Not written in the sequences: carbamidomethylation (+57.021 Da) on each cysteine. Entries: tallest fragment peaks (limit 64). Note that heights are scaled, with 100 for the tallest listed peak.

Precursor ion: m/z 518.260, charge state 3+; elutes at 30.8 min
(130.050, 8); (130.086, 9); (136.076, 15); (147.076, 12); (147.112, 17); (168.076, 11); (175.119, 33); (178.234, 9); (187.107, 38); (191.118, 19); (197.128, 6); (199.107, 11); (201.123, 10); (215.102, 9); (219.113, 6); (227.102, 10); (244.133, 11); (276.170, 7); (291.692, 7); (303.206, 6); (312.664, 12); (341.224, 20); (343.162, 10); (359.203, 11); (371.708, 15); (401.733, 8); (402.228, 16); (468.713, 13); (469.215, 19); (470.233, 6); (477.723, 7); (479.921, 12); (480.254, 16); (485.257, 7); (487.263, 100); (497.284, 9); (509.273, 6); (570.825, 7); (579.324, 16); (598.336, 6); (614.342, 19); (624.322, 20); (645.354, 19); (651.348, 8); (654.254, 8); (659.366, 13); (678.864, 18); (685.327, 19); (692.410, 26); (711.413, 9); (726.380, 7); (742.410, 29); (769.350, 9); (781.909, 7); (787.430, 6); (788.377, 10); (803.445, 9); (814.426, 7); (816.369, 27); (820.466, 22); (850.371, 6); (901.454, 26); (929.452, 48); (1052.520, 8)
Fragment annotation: y1 at 175.12, y2 at 276.17, y4 at 487.26, y4(2+) at 244.13, y5 at 624.32, y5(2+) at 312.66, y12(3+) at 479.92, b6 at 685.33, b6(2+) at 343.16, b7 at 816.37, b8 at 929.45, y4-17 at 470.23, a7 at 788.38, a8 at 901.45, y12(3+) isotope at 480.25
Likeliest peptide: DDRIQGMLHPNTR (99%)
Modified residues: none; Monoisotopic mass: 1551.7576 Da; Bond coverage: 7 of 12; Observed mass: 1551.758 Da; Residues the ladder does not order: D2-G6, P10-N11

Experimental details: Species sampled: Mus musculus. Sample details: strain: C57; material: sensorimotor cortex homogenate; treatment: alpha-synuclein preformed fibrils; time: 3 months post-injection; extract: phosphopeptide enrichment (PolyMAC). Cleavage enzyme: trypsin. Spectra from Orbitrap Fusion Lumos, fragmentation method HCD.